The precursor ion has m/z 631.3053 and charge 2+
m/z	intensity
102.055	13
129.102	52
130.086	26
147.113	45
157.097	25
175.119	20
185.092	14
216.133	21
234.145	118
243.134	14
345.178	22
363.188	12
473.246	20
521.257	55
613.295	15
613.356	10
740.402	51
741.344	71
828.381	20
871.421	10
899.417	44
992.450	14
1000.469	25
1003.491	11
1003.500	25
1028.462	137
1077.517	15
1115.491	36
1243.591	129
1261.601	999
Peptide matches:
  (ac)-ARDQLDSAESK | 0.85
Mods: acetylation on the N-terminus
Monoisotopic mass: 1260.5946 Da
Precursor error: +1.1 ppm
Share of listed intensity explained: 83%
Bonds covered: 6 of 10
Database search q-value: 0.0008
Peak annotations:
y1	147.113
y2	234.145
y3	363.188
y5	521.257
y9	992.450
b6	741.344
b7	828.381
b8	899.417
b9	1028.462
b10	1115.491
y1-H2O	129.102
y1-NH3	130.086
y2-H2O	216.133
y3-H2O	345.178
a8	871.421
a9	1000.469
p	1261.601
imm. E	102.055

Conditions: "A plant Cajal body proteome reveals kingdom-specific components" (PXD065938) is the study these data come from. Sample species: Nicotiana benthamiana. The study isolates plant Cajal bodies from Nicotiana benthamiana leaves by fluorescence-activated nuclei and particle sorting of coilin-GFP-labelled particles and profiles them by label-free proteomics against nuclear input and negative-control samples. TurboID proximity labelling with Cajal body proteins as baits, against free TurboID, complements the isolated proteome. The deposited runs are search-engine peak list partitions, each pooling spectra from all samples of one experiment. Experimental condition: material: leaf nuclear fractions and isolated Cajal bodies; extract: fluorescence-activated sorted nuclei and particles, crosslink reversed; method: label-free, Orbitrap Exploris 480, top20 HCD; pooled peak list. Digestion: trypsin. Fragment peaks have been charge-reduced to 1+ wherever their charge could be determined.